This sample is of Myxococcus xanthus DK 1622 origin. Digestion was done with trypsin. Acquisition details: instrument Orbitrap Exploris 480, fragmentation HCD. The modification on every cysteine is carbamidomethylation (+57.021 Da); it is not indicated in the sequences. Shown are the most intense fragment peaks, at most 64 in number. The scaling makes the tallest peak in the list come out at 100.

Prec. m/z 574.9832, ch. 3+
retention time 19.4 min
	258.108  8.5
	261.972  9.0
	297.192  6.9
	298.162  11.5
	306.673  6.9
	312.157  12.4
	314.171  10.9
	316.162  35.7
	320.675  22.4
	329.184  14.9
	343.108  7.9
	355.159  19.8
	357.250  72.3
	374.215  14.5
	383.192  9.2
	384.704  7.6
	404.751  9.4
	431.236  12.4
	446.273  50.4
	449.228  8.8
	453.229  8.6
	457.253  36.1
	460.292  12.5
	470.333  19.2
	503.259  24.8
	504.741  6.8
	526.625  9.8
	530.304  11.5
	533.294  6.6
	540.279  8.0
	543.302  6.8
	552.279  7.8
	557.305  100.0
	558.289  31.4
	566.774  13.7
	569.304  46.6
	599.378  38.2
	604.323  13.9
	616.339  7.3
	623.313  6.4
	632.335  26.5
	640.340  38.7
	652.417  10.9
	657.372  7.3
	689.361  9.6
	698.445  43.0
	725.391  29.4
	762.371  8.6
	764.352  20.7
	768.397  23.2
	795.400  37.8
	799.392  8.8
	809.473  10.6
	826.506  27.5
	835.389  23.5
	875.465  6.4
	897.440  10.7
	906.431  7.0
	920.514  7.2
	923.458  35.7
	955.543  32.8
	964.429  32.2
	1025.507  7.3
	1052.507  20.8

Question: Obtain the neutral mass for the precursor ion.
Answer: Multiplying (m/z − 1.00728) by 3 gives a neutral mass of 1721.928 Da.

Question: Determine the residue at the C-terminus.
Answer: K (lysine).

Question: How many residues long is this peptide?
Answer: It contains 16 residues.

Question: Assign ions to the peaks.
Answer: 357.250: y(3), 470.333: y(4), 599.378: y(5), 698.445: y(6), 826.506: y(7), 955.543: y(8), 297.192: b(3), 569.304: b(6), 640.340: b(7), 320.675: b(7)²⁺, 768.397: b(8), 384.704: b(8)²⁺, 897.440: b(9), 449.228: b(9)²⁺, 1025.507: b(10), 809.473: y(7)-NH3, 404.751: y(7)-H2O²⁺, 533.294: y(9)-H2O²⁺, 552.279: b(6)-NH3, 623.313: b(7)-NH3, 312.157: b(7)-NH3²⁺, 504.741: b(10)-NH3²⁺

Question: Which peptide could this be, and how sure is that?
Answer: KPATGNAQEQVELPLK, very strong

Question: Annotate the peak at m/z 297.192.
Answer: At m/z 297.192: b(3), corresponding to the first 3 residues (KPA), charge 1+.

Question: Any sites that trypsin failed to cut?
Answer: Zero.

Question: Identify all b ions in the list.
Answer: b3, b6, b7, b8, b9 and b10.